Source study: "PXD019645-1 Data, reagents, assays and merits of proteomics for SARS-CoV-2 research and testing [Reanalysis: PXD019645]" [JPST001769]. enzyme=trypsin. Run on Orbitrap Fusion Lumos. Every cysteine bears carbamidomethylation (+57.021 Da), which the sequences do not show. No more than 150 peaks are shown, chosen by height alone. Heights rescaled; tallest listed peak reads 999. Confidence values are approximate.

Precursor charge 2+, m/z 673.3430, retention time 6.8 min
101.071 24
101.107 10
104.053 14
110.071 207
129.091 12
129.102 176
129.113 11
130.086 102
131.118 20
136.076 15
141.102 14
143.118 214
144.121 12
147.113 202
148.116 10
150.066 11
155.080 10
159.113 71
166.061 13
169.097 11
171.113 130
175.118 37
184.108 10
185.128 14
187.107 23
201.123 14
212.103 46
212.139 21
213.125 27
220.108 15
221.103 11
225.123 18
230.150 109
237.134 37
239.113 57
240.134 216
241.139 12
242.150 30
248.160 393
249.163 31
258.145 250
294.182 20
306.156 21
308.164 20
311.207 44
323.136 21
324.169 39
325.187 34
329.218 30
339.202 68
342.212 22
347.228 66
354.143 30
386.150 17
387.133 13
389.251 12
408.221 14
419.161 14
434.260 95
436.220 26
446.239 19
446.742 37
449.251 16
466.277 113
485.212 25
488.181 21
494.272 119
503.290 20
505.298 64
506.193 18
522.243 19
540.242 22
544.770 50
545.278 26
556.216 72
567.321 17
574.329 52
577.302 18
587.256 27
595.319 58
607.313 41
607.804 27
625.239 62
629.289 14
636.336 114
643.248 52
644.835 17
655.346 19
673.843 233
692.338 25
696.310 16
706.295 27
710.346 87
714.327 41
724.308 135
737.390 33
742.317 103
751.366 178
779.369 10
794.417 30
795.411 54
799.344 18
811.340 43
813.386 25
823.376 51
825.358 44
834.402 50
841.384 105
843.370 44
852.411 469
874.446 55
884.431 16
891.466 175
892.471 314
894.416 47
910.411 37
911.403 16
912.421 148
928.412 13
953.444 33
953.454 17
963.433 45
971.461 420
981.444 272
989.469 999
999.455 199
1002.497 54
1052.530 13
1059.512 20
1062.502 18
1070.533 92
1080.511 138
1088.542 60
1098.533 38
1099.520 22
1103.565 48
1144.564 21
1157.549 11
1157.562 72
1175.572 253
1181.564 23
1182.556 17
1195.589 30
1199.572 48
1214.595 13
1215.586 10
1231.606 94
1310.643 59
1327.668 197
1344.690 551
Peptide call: GLSVHTDMASVTK
Confidence: 0.99
Modified residues: none | Molecular formula: C56H96N16O20S | Explained intensity: 64% | Backbone bonds with an ion: 12 of 12 | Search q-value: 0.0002
Explained peaks: 101.107 = K immonium; 104.053 = M immonium; 110.071 = H immonium; 129.102 = y1-H2O+; 130.086 = y1-NH3+; 143.118 = a2+; 144.121 = a2+ 13C; 147.113 = y1+; 148.116 = y1+ 13C; 159.113 = int(SV-CO); 169.097 = int(SV-H2O); 171.113 = b2+; 187.107 = int(SV); 201.123 = int(LS); 221.103 = int(HT-H2O); 230.150 = a3+; 237.134 = int(VH); 239.113 = int(HT); 240.134 = b3-H2O+; 241.139 = b3-H2O+ 13C; 248.160 = y2+; 249.163 = y2+ 13C; 258.145 = b3+; 306.156 = int(SVH-H2O); 324.169 = int(SVH); 329.218 = y3-H2O+; 339.202 = b4-H2O+; 347.228 = y3+; 354.143 = int(HTD); 419.161 = int(TDMA); 434.260 = y4+; 466.277 = a5+; 494.272 = b5+; 505.298 = y5+; 544.770 = y10++; 567.321 = a6+; 595.319 = b6+; 636.336 = y6+; 644.835 = y12++; 692.338 = b7-H2O+; 710.346 = b7+; 751.366 = y7+; 813.386 = a8+; 823.376 = b8-H2O+; 834.402 = y8-H2O+; 841.384 = b8+; 852.411 = y8+; 884.431 = a9+; 894.416 = b9-H2O+; 912.421 = b9+; 971.461 = y9-H2O+; 981.444 = b10-H2O+; 989.469 = y9+; 999.455 = b10+; 1070.533 = y10-H2O+; 1080.511 = b11-H2O+; 1088.542 = y10+; 1098.533 = b11+; 1157.562 = y11-H2O+; 1175.572 = y11+; 1181.564 = b12-H2O+; 1199.572 = b12+